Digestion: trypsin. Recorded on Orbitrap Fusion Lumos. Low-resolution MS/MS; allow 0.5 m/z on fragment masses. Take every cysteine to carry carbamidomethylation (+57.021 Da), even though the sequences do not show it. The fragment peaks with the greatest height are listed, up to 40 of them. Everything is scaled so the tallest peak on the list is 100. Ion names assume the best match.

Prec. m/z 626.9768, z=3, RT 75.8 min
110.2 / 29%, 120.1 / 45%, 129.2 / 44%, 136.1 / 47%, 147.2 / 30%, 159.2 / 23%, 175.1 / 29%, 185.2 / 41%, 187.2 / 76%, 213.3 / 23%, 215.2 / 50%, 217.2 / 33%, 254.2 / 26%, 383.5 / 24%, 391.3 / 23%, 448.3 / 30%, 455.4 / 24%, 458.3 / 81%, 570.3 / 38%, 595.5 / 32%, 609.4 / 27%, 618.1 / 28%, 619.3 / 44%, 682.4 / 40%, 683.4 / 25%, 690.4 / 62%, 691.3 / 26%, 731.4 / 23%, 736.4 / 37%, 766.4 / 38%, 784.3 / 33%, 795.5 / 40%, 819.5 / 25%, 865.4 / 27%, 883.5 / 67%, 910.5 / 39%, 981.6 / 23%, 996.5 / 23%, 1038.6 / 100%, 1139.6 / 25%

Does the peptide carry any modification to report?
Yes (oxidation on M11).

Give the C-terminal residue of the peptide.
Lysine, i.e. K.

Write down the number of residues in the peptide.
Its length is 17 residues.

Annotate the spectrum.
147.2 y1 +K; 458.3 y4 +PTI; 736.4 y6 +YD; 213.3 b2 +DP; 570.3 b6; 784.3 b8 +LT; 129.2 y1-H2O; 766.4 b8-H2O; 185.2 a2; 865.4 y7-H2O or b9-H2O; 883.5 y7 or b9; 996.5 y8 or b10; 136.1 Imm-Y

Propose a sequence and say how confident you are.
DPGDNALTVIM[Oxidation]YDPTIK
Conf.: 99%

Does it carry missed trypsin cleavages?
There are none.

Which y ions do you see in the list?
y1, y4 and y6.

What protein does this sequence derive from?
Uncharacterized protein (SPN3US_0182, G5DES5), residues 110 to 126.

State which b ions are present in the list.
b2, b6 and b8.